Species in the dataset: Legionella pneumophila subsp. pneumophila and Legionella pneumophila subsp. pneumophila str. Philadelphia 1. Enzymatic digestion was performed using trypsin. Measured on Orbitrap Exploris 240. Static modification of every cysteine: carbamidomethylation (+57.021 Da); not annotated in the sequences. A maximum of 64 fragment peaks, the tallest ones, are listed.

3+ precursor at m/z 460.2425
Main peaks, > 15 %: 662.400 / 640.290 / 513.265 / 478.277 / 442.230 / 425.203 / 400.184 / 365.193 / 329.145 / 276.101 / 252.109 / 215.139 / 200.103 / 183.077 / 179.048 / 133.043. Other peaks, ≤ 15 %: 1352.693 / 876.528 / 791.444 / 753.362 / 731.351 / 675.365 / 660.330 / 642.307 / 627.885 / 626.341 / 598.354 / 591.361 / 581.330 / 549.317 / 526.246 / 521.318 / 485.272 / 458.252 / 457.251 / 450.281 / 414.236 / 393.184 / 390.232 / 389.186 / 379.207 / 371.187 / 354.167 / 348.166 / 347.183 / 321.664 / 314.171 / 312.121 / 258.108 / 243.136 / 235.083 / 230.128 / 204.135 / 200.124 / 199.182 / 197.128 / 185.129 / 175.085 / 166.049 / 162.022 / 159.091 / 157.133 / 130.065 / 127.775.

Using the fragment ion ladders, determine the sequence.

Precursor m/z 460.2425, charge 3+, neutral mass 1377.706 Da.

The y ladder begins at 19.018 (water plus a proton) and is read from the C-terminus:
y1 179.048: +160.030 = C(+57.02)
y2 276.101: +97.053 = P
y3 389.186: +113.085 = L/I
y4 526.246: +137.060 = H
y5 640.290: +114.044 = N
y6 753.362: +113.072 = L/I
Remaining mass between the last y ion and MH+: 625.35 = an unread stretch

From the N-terminus, the b series, with one proton (1.007) as its origin:
b2 200.103: +199.096 = a mass that would fit A + Q
b3 329.145: +129.042 = E
b4 442.230: +113.085 = L/I
b5 513.265: +71.035 = A
b6 626.341: +113.076 = L/I

These steps get as far as (199.096 Da)ELALLNHLPC, leaving the gaps open. Any L could be I.

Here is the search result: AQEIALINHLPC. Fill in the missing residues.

AQ weighs 199.096, for the gap of 199.096.
The whole peptide comes to 1377.707 Da, against 1377.706 measured.

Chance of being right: 99%
Assigned peaks:
mz,ion
133.04,imm. C(cam)
157.13,internal IA-CO
179.05,y1
183.08,b2-NH3
185.13,internal IA
200.10,b2
215.14,internal EI-CO
243.14,internal EI
252.11,internal NH
258.11,internal QE
276.10,y2
312.12,b3-NH3
314.17,internal EIA
329.15,b3
365.19,internal INH
389.19,y3
414.24,a4
425.20,b4-NH3
442.23,b4
478.28,internal LINH
485.27,a5
513.27,b5
526.25,y4
598.35,a6
626.34,b6
640.29,y5
753.36,y6